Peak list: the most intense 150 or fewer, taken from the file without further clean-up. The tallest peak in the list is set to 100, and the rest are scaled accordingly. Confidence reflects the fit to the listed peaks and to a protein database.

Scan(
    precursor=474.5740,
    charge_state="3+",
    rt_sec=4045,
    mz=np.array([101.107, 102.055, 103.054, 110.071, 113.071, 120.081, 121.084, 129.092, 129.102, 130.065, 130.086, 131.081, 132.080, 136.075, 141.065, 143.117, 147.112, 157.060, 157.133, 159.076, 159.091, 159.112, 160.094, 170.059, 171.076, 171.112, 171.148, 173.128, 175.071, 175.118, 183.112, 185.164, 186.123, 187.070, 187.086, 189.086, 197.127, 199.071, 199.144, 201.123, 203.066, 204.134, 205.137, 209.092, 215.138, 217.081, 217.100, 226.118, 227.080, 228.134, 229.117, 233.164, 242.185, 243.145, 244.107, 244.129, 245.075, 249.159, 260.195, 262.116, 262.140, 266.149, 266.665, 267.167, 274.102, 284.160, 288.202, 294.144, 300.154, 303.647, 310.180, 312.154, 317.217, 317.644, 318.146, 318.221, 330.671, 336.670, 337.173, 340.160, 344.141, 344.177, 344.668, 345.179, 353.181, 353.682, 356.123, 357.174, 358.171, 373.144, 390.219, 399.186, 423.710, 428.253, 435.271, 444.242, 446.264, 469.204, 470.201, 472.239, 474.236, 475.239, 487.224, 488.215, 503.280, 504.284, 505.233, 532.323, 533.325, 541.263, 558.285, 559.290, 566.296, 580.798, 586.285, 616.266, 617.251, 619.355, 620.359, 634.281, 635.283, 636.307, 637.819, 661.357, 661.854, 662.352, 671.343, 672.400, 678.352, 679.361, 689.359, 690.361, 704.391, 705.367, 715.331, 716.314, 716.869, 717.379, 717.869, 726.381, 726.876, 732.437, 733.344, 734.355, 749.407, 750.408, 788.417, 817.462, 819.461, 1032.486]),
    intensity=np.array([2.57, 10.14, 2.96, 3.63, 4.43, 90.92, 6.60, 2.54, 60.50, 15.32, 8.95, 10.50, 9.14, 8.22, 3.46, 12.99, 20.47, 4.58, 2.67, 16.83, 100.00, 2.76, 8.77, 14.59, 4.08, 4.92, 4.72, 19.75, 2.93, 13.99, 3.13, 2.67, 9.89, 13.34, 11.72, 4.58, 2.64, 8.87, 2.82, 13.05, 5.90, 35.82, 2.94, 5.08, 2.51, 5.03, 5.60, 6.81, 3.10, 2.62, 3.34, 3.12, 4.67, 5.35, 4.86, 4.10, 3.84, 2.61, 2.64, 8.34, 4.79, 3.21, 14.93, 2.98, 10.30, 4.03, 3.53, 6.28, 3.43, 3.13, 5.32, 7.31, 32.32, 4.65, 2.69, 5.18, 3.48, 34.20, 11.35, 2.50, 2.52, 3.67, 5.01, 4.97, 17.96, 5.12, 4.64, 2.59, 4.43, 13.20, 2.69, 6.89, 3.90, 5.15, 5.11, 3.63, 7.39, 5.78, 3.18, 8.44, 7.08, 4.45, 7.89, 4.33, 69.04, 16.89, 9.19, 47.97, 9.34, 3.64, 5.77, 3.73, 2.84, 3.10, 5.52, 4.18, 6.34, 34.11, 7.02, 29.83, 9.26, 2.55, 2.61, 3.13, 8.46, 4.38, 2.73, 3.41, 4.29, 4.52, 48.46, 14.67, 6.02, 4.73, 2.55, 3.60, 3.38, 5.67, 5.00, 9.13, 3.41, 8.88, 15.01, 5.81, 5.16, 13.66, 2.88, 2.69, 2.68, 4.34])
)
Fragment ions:
- 147.11: y1 +K
- 204.13: y2 +G
- 317.22: y3 +L
- 159.11: y3^2
- 446.26: y4 +E
- 503.28: y5 +G
- 689.36: y6 +W
- 345.18: y6^2
- 788.42: y7 +V
- 1032.49: y9 +DE
- 580.80: y10^2 +K
- 637.82: y11^2 +N
- 262.12: b2 +FN
- 505.23: b4 +KD
- 634.28: b5 +E
- 317.64: b5^2
- 733.34: b6 +V
- 129.10: y1-H2O
- 130.09: y1-NH3
- 186.12: y2-H2O
- 428.25: y4-H2O
- 671.34: y6-H2O
- 336.67: y6-NH3^2
- 244.11: b2-H2O
- 487.22: b4-H2O
- 488.22: b4-NH3
- 616.27: b5-H2O
- 617.25: b5-NH3
- 715.33: b6-H2O
- 716.31: b6-NH3
- 358.17: b6-H2O^2
- 143.12: LG-CO internal
- 159.08: GE-CO internal
- 171.11: LG internal
- 187.07: GE internal
- 201.12: EV-CO internal
- 217.08: DE-CO internal
- 229.12: EV internal
- 243.15: NK internal
- 244.13: KD internal
- 245.08: DE internal
- 300.15: GEL internal
- 344.14: DEV internal
- 357.17: GELG internal
- 472.24: KDEV internal
- 101.11: immonium K
- 102.06: immonium E
- 120.08: immonium F
- 159.09: immonium W
- 121.08: immonium F isotope
- 160.09: immonium W isotope
- 205.14: y2 isotope
- 318.15: b5^2 isotope
- 318.22: y3 isotope
- 337.17: y6-NH3^2 isotope
- 504.28: y5 isotope
- 635.28: b5 isotope
- 690.36: y6 isotope
Plausible peptides:
#1 FNKDEVWGELGK (0.99)
Calculated mass: 1420.6987 Da; Cleavages seen: 11 of 11; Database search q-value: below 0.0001; Measured neutral mass: 1420.700 Da; Residues the ladder does not order: none

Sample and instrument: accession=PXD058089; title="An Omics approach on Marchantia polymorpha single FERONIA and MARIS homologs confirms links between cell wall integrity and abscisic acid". In terms of species, the sample is from Marchantia polymorpha. Digested with trypsin. The peptide ions were fragmented by HCD; the mass spectrometer was Q Exactive Plus.